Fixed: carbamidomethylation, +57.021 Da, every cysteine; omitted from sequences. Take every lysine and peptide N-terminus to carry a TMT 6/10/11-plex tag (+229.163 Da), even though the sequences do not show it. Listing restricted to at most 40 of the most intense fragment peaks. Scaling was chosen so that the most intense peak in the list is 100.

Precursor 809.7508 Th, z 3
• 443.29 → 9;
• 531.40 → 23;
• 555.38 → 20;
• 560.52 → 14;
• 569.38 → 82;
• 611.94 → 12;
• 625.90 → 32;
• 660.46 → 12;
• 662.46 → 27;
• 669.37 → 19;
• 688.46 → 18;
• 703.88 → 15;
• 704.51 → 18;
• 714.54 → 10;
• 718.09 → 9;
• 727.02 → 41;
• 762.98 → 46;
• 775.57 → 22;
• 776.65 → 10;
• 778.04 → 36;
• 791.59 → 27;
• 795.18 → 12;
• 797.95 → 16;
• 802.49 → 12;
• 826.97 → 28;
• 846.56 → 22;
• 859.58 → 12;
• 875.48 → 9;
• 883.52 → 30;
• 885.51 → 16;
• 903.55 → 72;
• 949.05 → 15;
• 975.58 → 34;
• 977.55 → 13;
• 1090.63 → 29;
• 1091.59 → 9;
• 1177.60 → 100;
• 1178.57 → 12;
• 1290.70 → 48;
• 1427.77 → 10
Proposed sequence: ELSENTPHLSDEALMGLSVR (99%)
Modified residues: only the fixed ones | Formula: C100[13C]4H172N27[15N]O36S | Backbone bonds with an ion: 13 of 19 | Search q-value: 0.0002 | Protein: Transcription factor MafF (MAFF, Q9ULX9) | Neutral mass: 2426.231 Da | Order not fixed by the main ion series: E1-E4, L17-R20
Annotation: y5 at 531.40, b8^2+ at 569.38, b9^2+ at 625.90, a4 or b10-18^2+ at 660.46, y6 at 662.46, b10^2+ at 669.37, b4 at 688.46, y13^2+ at 714.54, b11-18^2+ at 718.09, b11^2+ at 727.02, y14^2+ at 762.98, y7 at 775.57, y7 M+1 at 776.65, b12^2+ at 791.59, b5 at 802.49, b13^2+ at 826.97, y8 at 846.56, b14^2+ at 883.52, b6-18 at 885.51, b6 at 903.55, b15^2+ at 949.05, y9 at 975.58, b16^2+ at 977.55, y10 at 1090.63, y10 M+1 at 1091.59, y11 at 1177.60, y11 M+1 at 1178.57, y12 at 1290.70, y13 at 1427.77

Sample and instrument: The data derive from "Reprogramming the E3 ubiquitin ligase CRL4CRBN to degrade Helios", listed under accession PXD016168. Organism of origin: Homo sapiens. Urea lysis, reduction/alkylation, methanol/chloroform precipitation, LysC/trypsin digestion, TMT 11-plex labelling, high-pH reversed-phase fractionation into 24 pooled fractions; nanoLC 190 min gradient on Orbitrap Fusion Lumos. Experimental condition: run type: fraction series; strain: Jurkat; material: cells; health: T-cell acute lymphoblastic leukemia cell line; time: 4 hours; tmt channels: vehicle (DMSO) x3, ALV1 1 µM, ALV2 1 µM; fraction: 9. Digestion of the proteins employed trypsin. The measurements used Orbitrap Fusion Lumos as the mass spectrometer and CID for fragmentation. Fragments were measured at unit resolution, so match them within 0.5 m/z.